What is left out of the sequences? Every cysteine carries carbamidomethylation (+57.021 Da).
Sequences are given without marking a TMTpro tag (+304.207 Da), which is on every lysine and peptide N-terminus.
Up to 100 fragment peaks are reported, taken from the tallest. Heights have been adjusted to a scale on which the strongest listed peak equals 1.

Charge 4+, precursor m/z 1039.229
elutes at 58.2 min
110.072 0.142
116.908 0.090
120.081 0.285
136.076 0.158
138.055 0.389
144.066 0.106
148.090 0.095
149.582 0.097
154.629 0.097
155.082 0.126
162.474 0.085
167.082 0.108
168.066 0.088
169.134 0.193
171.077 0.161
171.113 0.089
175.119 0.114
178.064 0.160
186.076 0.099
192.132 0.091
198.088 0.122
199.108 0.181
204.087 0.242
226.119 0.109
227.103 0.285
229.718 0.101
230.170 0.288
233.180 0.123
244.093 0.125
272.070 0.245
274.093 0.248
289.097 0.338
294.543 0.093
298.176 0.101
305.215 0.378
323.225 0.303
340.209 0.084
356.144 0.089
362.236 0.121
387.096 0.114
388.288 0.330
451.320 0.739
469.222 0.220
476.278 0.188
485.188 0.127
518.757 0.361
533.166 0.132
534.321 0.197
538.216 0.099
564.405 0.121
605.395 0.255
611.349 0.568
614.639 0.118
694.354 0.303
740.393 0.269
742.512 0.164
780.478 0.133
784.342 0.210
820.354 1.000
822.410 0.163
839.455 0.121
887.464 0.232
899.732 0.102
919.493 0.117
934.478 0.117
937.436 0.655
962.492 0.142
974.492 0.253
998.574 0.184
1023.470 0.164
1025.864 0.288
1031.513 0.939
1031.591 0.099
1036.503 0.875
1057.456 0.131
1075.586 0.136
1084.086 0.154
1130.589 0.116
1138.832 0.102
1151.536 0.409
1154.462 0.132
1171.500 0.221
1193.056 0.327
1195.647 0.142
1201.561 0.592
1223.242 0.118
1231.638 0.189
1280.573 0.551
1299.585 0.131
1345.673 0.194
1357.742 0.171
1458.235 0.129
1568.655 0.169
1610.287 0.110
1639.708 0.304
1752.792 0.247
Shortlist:
- TGACQDVDECQAIPGLCQGGNCINTVGSFECK 99%
Modifications: only the fixed ones
Theoretical neutral mass: 4152.8929 Da
Intensity explained: 46%
Backbone bonds with an ion: 19 of 31
Taxon: Homo sapiens
Fragment assignments:
mz,ion
451.320,y1
611.349,y2
740.393,y3
887.464,y4
974.492,y5
1031.513,y6
1130.589,y7
1231.638,y8
1345.673,y9
1201.561,y19 2+
534.321,b3
694.354,b4
822.410,b5
937.436,b6
1036.503,b7
1151.536,b8
1280.573,b9
1568.655,b11
1639.708,b12
1752.792,b13
1193.056,y19-NH3 2+
155.082,int. PG
171.113,int. GL
244.093,int. QD
289.097,int. CQ
533.166,int. DECQ
120.081,imm F
305.215,tag ion

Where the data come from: Sample origin: Homo sapiens. Recorded for this sample: material: aortic valve leaflet; extract: guanidine HCl extract, glycopeptide enriched (HILIC-Z); multiplexed groups: control valve, noncalcified and calcified regions of diseased valve, pooled reference. Proteolytic enzyme: trypsin. The instrument was Orbitrap Ascend, and the fragmentation method was HCD.